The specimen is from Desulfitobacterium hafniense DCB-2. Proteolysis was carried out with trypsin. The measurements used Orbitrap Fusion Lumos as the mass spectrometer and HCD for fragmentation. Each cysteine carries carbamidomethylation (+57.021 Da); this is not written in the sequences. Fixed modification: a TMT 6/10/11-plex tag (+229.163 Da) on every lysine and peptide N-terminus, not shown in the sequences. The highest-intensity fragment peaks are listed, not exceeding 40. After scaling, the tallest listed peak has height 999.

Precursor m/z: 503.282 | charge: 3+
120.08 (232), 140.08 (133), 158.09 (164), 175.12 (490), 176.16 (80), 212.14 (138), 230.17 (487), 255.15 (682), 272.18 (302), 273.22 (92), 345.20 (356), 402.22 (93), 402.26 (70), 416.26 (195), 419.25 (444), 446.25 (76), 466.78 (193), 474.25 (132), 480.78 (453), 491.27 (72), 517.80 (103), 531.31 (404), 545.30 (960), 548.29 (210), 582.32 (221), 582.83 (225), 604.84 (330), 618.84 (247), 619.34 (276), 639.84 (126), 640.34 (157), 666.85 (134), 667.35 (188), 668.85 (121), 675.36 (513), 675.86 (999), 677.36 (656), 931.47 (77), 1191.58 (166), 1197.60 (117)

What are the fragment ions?
| m/z | ion |
|---|---|
| 120.08 | Imm-F |
| 158.09 | y1-NH3 |
| 175.12 | y1 |
| 230.17 | whole tag |
| 255.15 | y2-NH3 |
| 272.18 | y2 |
| 345.20 | b1 |
| 402.22 | y3-NH3 |
| 416.26 | b3++ |
| 419.25 | y3 |
| 446.25 | a2 |
| 474.25 | b2 |
| 480.78 | b4++ |
| 517.80 | y6++ |
| 545.30 | b5++ |
| 548.29 | y4 |
| 582.32 | y7++ |
| 582.83 | y7++ iso1 |
| 618.84 | b6++ |
| 619.34 | b6++ iso1 |

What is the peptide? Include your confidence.
1. DEKEEFPR (99%)